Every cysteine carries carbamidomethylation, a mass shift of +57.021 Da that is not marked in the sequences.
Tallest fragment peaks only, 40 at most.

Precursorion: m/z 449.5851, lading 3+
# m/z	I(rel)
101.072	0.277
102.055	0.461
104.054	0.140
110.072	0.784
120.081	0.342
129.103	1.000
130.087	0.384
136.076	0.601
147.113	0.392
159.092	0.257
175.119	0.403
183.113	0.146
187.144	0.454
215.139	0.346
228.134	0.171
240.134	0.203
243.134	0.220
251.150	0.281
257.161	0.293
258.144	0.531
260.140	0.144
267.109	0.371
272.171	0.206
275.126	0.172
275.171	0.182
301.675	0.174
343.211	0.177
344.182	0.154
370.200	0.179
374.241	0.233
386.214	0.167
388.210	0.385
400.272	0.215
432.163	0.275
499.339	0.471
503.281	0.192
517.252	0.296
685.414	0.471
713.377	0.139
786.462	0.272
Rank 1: LHHELTLEVQK
Confidence: 0.99
Chemical formula: C60H99N17O18
Calculated mass: 1345.7354 Da
Error: -1.4 ppm
Explained intensity: 49%
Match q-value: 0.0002
Protein match: 26S proteasome regulatory subunit RPN9, putative (PF3D7_1030500, Q8IJA0)
Location: 45-55
Precursor neutral mass: 1345.733 Da
Stretches of unproven order: L1-H2, L5-L7
Labelled peaks: Imm-Q at 101.072; Imm-E at 102.055; Imm-H at 110.072; y1-H2O at 129.103; y1-NH3 at 130.087; y1 at 147.113; b2 at 251.150; y2-H2O at 257.161; y2-NH3 at 258.144; y2 at 275.171; int(ELT) at 344.182; b3-H2O at 370.200; y3 at 374.241; b3 at 388.210; y4 at 503.281; b4 at 517.252; b6-H2O at 713.377

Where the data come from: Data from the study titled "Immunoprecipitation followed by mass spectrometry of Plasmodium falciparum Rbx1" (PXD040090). Sample: Plasmodium falciparum 3D7. Sample details: genotype: episomal PfRbx1-myc expression; treatment: Myc-Trap immunoprecipitation; extract: anti-Myc immunoprecipitate eluate. Digestion: trypsin. Spectra from Q Exactive HF, fragmentation method HCD.